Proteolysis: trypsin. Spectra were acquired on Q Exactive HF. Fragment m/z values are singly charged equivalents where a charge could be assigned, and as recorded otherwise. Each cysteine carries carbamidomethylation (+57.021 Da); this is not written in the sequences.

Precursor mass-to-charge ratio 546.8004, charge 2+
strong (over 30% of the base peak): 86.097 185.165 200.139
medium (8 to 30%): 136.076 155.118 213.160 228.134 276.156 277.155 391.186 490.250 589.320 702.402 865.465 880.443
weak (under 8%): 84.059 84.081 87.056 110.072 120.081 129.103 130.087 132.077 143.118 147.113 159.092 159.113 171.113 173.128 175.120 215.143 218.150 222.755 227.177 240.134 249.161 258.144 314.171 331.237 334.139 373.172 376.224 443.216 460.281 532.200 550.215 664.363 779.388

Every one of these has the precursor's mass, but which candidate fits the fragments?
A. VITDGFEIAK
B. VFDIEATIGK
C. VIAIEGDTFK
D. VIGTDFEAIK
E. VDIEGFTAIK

Selected: A, VITDGFEIAK. Count of matched b and y ions: 8 for A, 1 for B, 3 for C, 5 for D and 2 for E.

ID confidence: 99%
Labelled peaks:
y1 147.113
y2 218.150
y3 331.237
y4 460.281
y6 664.363
y7 779.388
y8 880.443
b2 213.160
y1-H2O 129.103
y1-NH3 130.087
y2-H2O 200.139
a2 185.165
internal EIA 314.171
internal GFE 334.139
imm(K-NH3) 84.081
imm(L/I) 86.097
imm(F) 120.081